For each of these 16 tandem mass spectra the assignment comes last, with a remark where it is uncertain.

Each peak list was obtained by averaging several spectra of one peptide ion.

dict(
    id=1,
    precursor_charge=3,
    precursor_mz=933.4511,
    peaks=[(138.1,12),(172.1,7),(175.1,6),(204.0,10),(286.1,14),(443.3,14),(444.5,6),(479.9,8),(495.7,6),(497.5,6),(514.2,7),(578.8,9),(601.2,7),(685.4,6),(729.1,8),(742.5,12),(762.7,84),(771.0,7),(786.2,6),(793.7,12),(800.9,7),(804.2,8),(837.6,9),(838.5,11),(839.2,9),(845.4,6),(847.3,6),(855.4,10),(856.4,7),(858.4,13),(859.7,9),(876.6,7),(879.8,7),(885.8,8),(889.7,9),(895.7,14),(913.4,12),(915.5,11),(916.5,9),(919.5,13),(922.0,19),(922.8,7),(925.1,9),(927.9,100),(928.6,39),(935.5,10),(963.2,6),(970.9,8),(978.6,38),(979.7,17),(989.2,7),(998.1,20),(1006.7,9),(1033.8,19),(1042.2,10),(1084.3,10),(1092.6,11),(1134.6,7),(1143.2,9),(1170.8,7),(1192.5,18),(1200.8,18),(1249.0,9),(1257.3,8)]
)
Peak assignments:
y1: 175.1
y10 2+: 578.8
y12 2+: 685.4
y13 2+: 742.5
y15 2+: 855.4
y16 2+: 935.5
y17 2+: 970.9
y18 2+: 1006.7
y19 2+: 1042.2
y20 2+: 1092.6
y21 2+: 1143.2
y21 3+: 762.7
y22 2+: 1200.8
y22 3+: 800.9
y23 2+: 1257.3
y23 3+: 838.5
y24 3+: 876.6
y25 3+: 895.7
b2: 172.1
b3: 286.1
b5: 514.2
b9: 858.4
p-H2O 3+: 927.9
Assignment: NGNLDTTAAAC[+57.0215]PENGRPARPFPQTSR (99%)
Theoretical neutral mass: 2797.3314 Da

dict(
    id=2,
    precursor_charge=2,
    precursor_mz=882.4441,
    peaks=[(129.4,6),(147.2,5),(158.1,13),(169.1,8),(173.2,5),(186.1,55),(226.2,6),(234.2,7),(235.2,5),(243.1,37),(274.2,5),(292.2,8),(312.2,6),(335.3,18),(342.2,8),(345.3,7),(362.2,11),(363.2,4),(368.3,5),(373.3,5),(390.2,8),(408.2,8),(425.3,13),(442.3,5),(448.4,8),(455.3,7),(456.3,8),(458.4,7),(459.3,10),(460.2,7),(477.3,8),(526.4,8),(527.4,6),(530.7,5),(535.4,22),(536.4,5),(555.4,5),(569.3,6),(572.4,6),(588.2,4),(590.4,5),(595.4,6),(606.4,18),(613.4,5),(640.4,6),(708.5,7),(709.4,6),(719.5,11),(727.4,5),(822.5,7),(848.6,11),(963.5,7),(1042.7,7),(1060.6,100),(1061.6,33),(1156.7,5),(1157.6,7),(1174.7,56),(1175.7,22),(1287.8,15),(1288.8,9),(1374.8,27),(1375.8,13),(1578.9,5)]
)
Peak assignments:
y1: 147.2
y2: 234.2
y3: 335.3
y4: 448.4
y5: 535.4
y6: 606.4
y7: 719.5
y8: 848.6
y9: 963.5
y10: 1060.6
y11: 1174.7
y12: 1287.8
y13: 1374.8
y15: 1578.9
b2: 186.1
b3: 243.1
b4: 390.2
b5: 477.3
b6: 590.4
y10-H2O: 1042.7
y11-H2O: 1156.7
y11-NH3: 1157.6
b2-NH3: 169.1
b3-NH3: 226.2
b4-NH3: 373.3
b5-H2O: 459.3
b6-H2O: 572.4
a2: 158.1
a4: 362.2
y5 M+1: 536.4
y10 M+1: 1061.6
y11 M+1: 1175.7
y12 M+1: 1288.8
y13 M+1: 1375.8
Assignment: NAGFSINPDELASITSK (99%)
Theoretical neutral mass: 1762.8737 Da

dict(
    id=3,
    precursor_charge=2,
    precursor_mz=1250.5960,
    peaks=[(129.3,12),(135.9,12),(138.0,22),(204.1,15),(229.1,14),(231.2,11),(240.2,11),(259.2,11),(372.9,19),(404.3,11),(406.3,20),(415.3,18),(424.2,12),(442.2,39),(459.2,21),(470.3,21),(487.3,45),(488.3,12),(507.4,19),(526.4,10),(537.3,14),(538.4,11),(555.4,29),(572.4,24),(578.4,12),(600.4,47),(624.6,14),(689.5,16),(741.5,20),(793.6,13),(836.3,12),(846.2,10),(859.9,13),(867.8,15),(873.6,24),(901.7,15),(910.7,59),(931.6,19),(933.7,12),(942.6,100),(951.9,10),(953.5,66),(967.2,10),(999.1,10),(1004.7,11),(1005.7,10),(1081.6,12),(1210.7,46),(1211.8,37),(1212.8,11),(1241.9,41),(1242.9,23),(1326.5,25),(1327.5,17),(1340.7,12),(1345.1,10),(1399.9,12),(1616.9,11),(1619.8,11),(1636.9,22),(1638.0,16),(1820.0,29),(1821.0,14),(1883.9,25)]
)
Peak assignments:
y3: 406.3
y4: 507.4
y5: 578.4
y6: 741.5
y8: 953.5
y9: 1081.6
y12: 1340.7
y14: 1616.9
y17: 1883.9
y17 2+: 942.6
y18 2+: 999.1
y1-H2O: 129.3
y17-H2O 2+: 933.7
b2-NH3: 259.2
b4-NH3: 487.3
b5-NH3: 600.4
p-H2O 2+: 1241.9
imm. Y: 135.9
b4-NH3 M+1: 488.3
Assignment: QFNNIPGLM[+15.9949]EGTTKPDYATC[+57.0215]VK (90%)
Theoretical neutral mass: 2499.1774 Da

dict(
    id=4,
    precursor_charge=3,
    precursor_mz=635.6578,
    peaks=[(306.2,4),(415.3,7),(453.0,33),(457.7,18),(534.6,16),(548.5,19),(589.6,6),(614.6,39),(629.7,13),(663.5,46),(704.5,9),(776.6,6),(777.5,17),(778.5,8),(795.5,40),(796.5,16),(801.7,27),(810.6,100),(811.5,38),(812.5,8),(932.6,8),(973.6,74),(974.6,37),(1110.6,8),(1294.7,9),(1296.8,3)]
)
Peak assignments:
y6: 663.5
y7: 810.6
y8: 973.6
y9: 1110.6
y11: 1294.7
y12 2+: 704.5
y14 2+: 801.7
b5 2+: 306.2
b7: 795.5
b8: 932.6
b9 2+: 548.5
b10 3+: 415.3
b7-H2O: 777.5
p-H2O 3+: 629.7
b7 M+1: 796.5
y7 M+1: 811.5
y8 M+1: 974.6
Assignment: M[+15.9949]RPPLPSHYFGNAVFR (90%)
Theoretical neutral mass: 1903.9516 Da

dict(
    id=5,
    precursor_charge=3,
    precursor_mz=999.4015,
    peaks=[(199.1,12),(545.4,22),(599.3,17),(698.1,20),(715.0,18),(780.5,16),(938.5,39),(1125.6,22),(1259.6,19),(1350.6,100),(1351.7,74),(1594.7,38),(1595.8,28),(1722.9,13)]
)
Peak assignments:
y5: 545.4
y8: 938.5
y12: 1350.6
y14: 1594.7
y15: 1722.9
y12 M+1: 1351.7
y14 M+1: 1595.8
Assignment: MQYGEEEDEYKDEPEADDDYADLAR (60%); or something unlisted (40%)

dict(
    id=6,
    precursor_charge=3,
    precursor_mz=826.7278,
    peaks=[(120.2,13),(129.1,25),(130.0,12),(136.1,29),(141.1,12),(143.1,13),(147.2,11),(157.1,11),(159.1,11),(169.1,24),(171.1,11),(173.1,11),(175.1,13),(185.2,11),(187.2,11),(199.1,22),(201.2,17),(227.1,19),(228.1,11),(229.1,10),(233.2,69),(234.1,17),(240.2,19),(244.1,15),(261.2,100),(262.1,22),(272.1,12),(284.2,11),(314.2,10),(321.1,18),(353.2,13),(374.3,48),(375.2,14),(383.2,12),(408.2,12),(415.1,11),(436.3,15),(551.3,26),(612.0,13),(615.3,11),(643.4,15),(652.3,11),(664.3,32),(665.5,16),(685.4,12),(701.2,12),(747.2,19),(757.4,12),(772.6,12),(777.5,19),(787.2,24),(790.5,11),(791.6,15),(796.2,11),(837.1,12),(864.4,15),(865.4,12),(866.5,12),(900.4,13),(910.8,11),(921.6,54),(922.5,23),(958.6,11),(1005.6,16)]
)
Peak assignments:
y1: 147.2
y2: 234.1
y3: 321.1
y4: 436.3
y5: 551.3
y6: 664.3
y7: 777.5
y8: 864.4
y9: 921.6
b2: 261.2
b3: 374.3
b7: 790.5
y1-H2O: 129.1
a2: 233.2
imm. F: 120.2
b3 M+1: 375.2
y9 M+1: 922.5
Assignment: LFLFPATPESSS[+79.9663]SLGSLLDDSSK (25%); or LFLFPATPESSSS[+79.9663]LGSLLDDSSK (25%); or LFLFPATPES[+79.9663]SSSLGSLLDDSSK (25%); or LFLFPATPESS[+79.9663]SSLGSLLDDSSK (20%)
The fragments leave the site open.

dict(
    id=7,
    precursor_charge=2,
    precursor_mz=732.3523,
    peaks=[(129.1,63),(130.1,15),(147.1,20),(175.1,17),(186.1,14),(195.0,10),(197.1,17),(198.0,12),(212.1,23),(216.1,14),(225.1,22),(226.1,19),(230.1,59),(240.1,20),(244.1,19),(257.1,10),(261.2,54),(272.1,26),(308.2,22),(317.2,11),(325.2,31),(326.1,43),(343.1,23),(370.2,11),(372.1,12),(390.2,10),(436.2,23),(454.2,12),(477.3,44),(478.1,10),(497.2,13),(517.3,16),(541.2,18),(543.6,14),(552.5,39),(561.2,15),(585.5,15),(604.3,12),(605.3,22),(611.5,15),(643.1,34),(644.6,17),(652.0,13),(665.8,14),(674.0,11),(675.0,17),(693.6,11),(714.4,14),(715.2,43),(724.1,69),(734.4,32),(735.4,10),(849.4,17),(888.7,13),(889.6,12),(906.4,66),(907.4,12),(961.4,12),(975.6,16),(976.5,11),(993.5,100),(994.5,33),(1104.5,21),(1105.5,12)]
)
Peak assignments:
y1: 147.1
y2: 261.2
y3: 390.2
y4: 477.3
y5: 605.3
y6: 734.4
y7: 849.4
y8: 906.4
y9: 993.5
y9 2+: 497.2
y10 2+: 561.2
b3: 343.1
y1-H2O: 129.1
y2-NH3: 244.1
y10-NH3: 1104.5
b2-NH3: 225.1
b3-H2O: 325.2
b3-NH3: 326.1
b4-NH3: 454.2
b5-NH3: 541.2
y4 M+1: 478.1
y6 M+1: 735.4
y8 M+1: 907.4
y9 M+1: 994.5
y10-NH3 M+1: 1105.5
Assignment: QLTQSGDEKSENK (99%)
Theoretical neutral mass: 1462.6900 Da

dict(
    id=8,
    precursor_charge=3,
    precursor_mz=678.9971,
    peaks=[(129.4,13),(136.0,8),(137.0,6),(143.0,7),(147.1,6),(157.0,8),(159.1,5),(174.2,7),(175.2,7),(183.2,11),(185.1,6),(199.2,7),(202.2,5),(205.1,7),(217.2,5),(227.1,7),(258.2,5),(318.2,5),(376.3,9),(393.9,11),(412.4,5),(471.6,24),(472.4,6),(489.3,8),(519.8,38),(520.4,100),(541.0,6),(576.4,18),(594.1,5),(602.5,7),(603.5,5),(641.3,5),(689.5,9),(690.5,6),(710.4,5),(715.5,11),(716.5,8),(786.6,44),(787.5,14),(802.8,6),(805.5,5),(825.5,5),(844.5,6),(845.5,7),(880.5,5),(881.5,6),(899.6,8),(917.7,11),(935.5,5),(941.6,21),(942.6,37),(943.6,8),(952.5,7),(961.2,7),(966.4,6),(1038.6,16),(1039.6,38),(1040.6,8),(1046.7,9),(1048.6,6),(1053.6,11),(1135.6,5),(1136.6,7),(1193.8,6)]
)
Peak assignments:
y1: 147.1
y4: 376.3
y5: 489.3
y6: 576.4
y7: 689.5
y8: 786.6
y8 2+: 393.9
y9: 899.6
y10: 1046.7
y11: 1193.8
y17 2+: 917.7
y18 2+: 961.2
b2: 202.2
b10: 1136.6
b2-NH3: 185.1
a2: 174.2
y8 M+1: 787.5
Assignment: NSDDGSEHFFIPLSISAAK (99%)
Theoretical neutral mass: 2033.9694 Da

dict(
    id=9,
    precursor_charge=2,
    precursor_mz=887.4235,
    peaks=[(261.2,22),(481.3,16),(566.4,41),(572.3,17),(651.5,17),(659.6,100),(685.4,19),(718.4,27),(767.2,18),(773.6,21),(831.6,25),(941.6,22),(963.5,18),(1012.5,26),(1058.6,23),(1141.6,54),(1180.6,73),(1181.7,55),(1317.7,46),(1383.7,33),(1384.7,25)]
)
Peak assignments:
y10: 1180.6
y11: 1317.7
y11 2+: 659.6
y13 2+: 773.6
b8: 941.6
b9: 1012.5
b10: 1141.6
b12: 1383.7
a5: 566.4
y10 M+1: 1181.7
b12 M+1: 1384.7
Assignment: LDEVHSMEAEIEMLK (99%)
Theoretical neutral mass: 1772.8325 Da

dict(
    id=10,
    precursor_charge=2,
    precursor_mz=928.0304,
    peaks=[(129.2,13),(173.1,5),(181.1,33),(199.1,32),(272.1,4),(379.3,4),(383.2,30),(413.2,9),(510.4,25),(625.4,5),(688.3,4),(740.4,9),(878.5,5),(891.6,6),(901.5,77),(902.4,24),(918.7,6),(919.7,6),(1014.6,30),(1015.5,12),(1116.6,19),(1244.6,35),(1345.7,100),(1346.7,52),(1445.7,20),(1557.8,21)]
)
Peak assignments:
y9: 901.5
y10: 1014.6
y12: 1244.6
y13: 1345.7
y15: 1557.8
b2: 199.1
b5: 510.4
b7: 740.4
b2-H2O: 181.1
y3-H2O or a4: 383.2
y9 M+1: 902.4
y10 M+1: 1015.5
y13 M+1: 1346.7
Assignment: PTVLVTETLGSAGLDLLR (90%)
Theoretical neutral mass: 1854.0462 Da

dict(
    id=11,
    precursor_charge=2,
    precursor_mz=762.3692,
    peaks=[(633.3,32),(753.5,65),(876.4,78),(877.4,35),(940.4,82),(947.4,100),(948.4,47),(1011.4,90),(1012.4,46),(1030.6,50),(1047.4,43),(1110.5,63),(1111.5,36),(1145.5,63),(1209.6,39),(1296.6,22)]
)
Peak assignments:
y8: 940.4
y9: 1011.4
y10: 1110.5
y11: 1209.6
p-H2O 2+: 753.5
y9 M+1: 1012.4
y10 M+1: 1111.5
Assignment: QWVVAGADDM[+15.9949]FIR (90%)
Theoretical neutral mass: 1522.7238 Da

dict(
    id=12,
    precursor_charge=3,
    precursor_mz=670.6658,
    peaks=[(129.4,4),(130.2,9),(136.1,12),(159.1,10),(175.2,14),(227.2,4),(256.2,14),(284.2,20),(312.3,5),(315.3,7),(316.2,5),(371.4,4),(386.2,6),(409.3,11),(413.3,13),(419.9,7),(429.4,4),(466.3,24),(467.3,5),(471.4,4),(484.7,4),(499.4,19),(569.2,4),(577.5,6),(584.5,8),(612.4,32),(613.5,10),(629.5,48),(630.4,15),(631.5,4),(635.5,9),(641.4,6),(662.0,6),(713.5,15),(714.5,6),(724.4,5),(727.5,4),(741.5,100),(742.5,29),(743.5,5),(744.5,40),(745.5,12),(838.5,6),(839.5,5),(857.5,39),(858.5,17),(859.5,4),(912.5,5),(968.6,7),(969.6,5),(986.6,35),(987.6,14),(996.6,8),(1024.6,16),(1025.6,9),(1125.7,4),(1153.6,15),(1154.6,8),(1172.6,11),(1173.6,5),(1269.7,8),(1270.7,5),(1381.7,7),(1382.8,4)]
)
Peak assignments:
y1: 175.2
y2: 312.3
y3: 409.3
y4: 466.3
y5: 629.5
y5 2+: 315.3
y6: 744.5
y7: 857.5
y7 2+: 429.4
y8: 986.6
y9: 1172.6
y10: 1269.7
y10 2+: 635.5
b3: 386.2
b4: 499.4
b5: 612.4
b6: 741.5
b6 2+: 371.4
b7: 838.5
b7 2+: 419.9
b8: 1024.6
b9: 1153.6
b9 2+: 577.5
b11: 1381.7
y6-NH3: 727.5
y8-H2O: 968.6
b6-NH3: 724.4
a4: 471.4
a5: 584.5
a6: 713.5
imm. Y: 136.1
imm. W: 159.1
y4 M+1: 467.3
b5 M+1: 613.5
y5 M+1: 630.4
b6 M+1: 742.5
y6 M+1: 745.5
y7 M+1: 858.5
y8-H2O M+1: 969.6
y8 M+1: 987.6
b8 M+1: 1025.6
y9 M+1: 1173.6
y10 M+1: 1270.7
b11 M+1: 1382.8
Assignment: NRDIIEPWELDYGPHR (99%)
Theoretical neutral mass: 2008.9755 Da

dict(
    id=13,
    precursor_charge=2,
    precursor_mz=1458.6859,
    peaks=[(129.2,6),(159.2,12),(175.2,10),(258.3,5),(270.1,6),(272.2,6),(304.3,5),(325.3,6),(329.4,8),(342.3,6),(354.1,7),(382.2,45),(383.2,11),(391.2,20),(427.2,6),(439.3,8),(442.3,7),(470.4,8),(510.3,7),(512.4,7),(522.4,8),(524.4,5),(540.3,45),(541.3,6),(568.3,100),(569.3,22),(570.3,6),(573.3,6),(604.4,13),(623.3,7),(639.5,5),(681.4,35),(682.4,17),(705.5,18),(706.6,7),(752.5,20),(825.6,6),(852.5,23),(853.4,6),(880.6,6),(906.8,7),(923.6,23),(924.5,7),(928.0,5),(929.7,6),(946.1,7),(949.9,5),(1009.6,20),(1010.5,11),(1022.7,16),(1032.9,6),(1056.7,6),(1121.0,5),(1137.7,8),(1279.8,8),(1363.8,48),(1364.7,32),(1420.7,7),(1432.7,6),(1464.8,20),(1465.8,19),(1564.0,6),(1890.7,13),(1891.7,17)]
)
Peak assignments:
y1: 175.2
y2: 304.3
y3: 391.2
y5: 604.4
y6: 705.5
y7: 852.5
y8: 923.6
y9: 1022.7
y10: 1137.7
y12: 1363.8
y13: 1464.8
y17 2+: 946.1
b4: 342.3
b4-NH3: 325.3
b5-NH3: 382.2
b6-NH3: 568.3
b7-NH3: 681.4
b8-NH3: 752.5
b9-NH3: 880.6
b10-NH3: 1009.6
imm. W: 159.2
b5-NH3 M+1: 383.2
b6-NH3 M+1: 569.3
b7-NH3 M+1: 682.4
y6 M+1: 706.6
y7 M+1: 853.4
y8 M+1: 924.5
b10-NH3 M+1: 1010.5
y12 M+1: 1364.7
y13 M+1: 1465.8
Assignment: QVGGGWLAQEPDDVTPEDVAFTNVSER (99%)
Theoretical neutral mass: 2915.3573 Da

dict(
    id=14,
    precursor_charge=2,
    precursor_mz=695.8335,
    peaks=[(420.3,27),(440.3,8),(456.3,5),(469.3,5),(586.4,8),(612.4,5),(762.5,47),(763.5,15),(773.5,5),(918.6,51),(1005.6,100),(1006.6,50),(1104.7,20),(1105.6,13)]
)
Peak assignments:
y3: 420.3
y6: 762.5
y8: 918.6
y9: 1005.6
y10: 1104.7
b5-NH3: 456.3
b7-NH3: 612.4
y6 M+1: 763.5
y9 M+1: 1006.6
y10 M+1: 1105.6
Assignment: NGDVSGVVDQWSK (90%)
Theoretical neutral mass: 1389.6525 Da

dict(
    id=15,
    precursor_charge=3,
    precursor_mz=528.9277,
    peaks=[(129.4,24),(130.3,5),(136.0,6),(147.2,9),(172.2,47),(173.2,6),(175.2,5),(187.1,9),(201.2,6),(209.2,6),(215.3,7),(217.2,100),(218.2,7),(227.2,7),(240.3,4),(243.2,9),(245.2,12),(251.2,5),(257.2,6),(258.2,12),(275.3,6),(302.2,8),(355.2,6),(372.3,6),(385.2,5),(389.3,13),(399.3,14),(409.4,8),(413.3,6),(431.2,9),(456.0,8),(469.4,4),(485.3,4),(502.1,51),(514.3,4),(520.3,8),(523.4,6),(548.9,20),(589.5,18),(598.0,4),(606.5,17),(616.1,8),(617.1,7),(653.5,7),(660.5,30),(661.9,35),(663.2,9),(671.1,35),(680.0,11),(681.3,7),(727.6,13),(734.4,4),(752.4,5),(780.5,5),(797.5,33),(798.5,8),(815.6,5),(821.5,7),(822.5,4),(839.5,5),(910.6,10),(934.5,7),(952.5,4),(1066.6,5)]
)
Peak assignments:
y1: 147.2
y2: 275.3
y3: 389.3
y5: 589.5
y6: 660.5
y7: 797.5
y7 2+: 399.3
y8: 910.6
y8 2+: 456.0
y9 2+: 520.3
y10 2+: 548.9
y11 2+: 606.5
y12 2+: 671.1
y13 2+: 727.6
b2: 245.2
y2-H2O: 257.2
y2-NH3: 258.2
y3-NH3: 372.3
y7-NH3: 780.5
y12-H2O 2+: 661.9
b2-H2O: 227.2
a2: 217.2
y7 M+1: 798.5
Assignment: MIEDGEIHASINQK (99%)
Theoretical neutral mass: 1583.7614 Da

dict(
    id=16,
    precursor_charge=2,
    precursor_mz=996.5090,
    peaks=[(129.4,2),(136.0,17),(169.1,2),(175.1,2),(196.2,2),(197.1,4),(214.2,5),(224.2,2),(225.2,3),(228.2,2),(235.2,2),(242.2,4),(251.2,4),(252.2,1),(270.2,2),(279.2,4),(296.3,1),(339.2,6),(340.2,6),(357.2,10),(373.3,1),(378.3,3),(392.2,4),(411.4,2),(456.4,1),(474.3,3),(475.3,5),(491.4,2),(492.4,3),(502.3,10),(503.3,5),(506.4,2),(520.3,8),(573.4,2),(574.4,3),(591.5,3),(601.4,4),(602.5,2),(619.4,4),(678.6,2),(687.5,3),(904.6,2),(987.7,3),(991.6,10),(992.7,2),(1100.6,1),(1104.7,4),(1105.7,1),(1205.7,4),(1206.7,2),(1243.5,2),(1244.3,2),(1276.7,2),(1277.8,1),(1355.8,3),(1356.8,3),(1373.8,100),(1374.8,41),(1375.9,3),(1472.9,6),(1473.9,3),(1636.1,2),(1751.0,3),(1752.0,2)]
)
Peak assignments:
y1: 175.1
y3: 373.3
y7: 904.6
y8: 991.6
y9: 1104.7
y10: 1205.7
y11: 1276.7
y12: 1373.8
y12 2+: 687.5
y13: 1472.9
y15: 1751.0
b2: 242.2
b3: 357.2
b4: 520.3
b5: 619.4
y12-H2O: 1355.8
b2-H2O: 224.2
b2-NH3: 225.2
b3-H2O: 339.2
b5-H2O: 601.4
a2: 214.2
a4: 492.4
a5: 591.5
b4-H2O or y4: 502.3
p-H2O 2+: 987.7
imm. Y: 136.0
y8 M+1: 992.7
y9 M+1: 1105.7
y10 M+1: 1206.7
y11 M+1: 1277.8
y12 M+1: 1374.8
y15 M+1: 1752.0
Assignment: QLDYVPATISC[+57.0215]LEEVVR (99%)
Theoretical neutral mass: 1991.0034 Da

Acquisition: The sample under study is from Zea mays. Precursor fragmentation: HCD. The fragment scans are low resolution (about ±0.5 m/z).